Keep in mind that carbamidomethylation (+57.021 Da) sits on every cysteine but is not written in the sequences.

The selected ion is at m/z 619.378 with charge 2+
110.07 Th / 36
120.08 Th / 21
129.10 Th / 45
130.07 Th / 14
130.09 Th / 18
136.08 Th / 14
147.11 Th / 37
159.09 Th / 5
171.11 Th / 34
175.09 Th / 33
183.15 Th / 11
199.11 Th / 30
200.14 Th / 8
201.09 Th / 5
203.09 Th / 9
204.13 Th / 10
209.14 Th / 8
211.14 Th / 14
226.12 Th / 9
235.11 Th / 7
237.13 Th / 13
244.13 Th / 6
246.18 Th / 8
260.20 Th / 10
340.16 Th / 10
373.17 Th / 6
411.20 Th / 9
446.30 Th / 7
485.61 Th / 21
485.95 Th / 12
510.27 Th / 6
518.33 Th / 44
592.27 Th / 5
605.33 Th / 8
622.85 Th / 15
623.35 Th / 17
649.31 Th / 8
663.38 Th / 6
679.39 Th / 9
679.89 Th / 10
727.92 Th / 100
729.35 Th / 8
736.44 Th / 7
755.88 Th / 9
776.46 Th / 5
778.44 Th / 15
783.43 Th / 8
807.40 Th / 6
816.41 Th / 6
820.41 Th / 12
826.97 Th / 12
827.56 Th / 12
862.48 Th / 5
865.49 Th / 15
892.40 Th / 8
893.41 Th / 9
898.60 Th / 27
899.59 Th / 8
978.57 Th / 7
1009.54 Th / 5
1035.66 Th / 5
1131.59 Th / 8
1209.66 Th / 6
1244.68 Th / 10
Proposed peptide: TTHAVLLEIIK - 99%
Molecular formula: C57H100N14O16
Calculated monoisotopic mass: 1236.7442 Da
Explained intensity: 34%
Bond coverage: 9 of 10
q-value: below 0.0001
Organism: Mus musculus
Order taken from the database: none
Peak labels: 147.11 [y1]; 260.20 [y2]; 827.56 [y7]; 898.60 [y8]; 1035.66 [y9]; 518.33 [y9^2+]; 340.16 [b3]; 411.20 [b4]; 510.27 [b5]; 623.35 [b6]; 736.44 [b7]; 865.49 [b8]; 978.57 [b9]; 129.10 [y1-18]; 130.09 [y1-17]; 110.07 [imm H]

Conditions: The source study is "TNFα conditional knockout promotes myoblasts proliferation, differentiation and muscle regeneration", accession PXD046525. Biological source: Mus musculus. Sample details: material: primary myoblasts; genotype: floxed control (Tnf flox); time: 2 days differentiation; extract: cytoplasmic protein fraction. Peptides were produced with trypsin as the protease. The instrument in this experiment was Orbitrap Exploris 480; ions were fragmented by HCD.